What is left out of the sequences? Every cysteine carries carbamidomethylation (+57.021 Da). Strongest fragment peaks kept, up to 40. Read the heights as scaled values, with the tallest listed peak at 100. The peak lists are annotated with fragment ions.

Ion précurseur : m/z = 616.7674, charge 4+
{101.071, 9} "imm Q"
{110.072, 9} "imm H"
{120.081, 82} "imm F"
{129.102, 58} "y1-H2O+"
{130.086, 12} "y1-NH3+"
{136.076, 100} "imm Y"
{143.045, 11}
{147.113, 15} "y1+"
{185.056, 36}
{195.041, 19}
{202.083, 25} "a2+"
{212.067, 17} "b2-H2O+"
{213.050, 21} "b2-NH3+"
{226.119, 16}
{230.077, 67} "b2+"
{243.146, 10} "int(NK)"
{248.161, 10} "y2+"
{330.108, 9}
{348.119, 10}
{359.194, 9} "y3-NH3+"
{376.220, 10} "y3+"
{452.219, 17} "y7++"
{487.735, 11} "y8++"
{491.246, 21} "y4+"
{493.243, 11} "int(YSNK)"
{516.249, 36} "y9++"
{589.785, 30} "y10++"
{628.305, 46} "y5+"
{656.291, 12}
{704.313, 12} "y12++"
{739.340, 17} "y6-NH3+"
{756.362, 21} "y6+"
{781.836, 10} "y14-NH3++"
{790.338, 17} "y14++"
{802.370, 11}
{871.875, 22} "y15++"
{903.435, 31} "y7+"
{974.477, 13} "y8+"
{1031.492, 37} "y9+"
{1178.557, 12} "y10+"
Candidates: {"DNYSNKYGDNDFGAFQHDQTK": "very high, 99%"}
PTMs: none; Formula: C106H146N30O39; Calculated monoisotopic mass: 2463.0363 Da; Mass error: +1.7 ppm; Intensity explained: 87%; Protein match: PUP1 protein homolog (YIL077C, P40508); Location: 134-154; Residues the ladder does not order: D1-N2, Y3-K6, G8-D9, N10-D11

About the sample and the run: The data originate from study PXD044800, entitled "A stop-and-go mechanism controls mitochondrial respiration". This sample is of Saccharomyces cerevisiae origin. The study asks how assembly of respiratory complex IV and ATP synthase (complex V) is coordinated in yeast mitochondria, identifying the protein Mra1 as a brake on complex IV assembly. Mitochondria from wild-type and knockout yeast were analysed by complexome profiling (blue-native gel slices) and by differential label-free proteomics of triplicate mitochondrial preparations. Sample conditions: material: mitochondria. The digest was prepared with trypsin. Acquisition instrument: Orbitrap Exploris 480.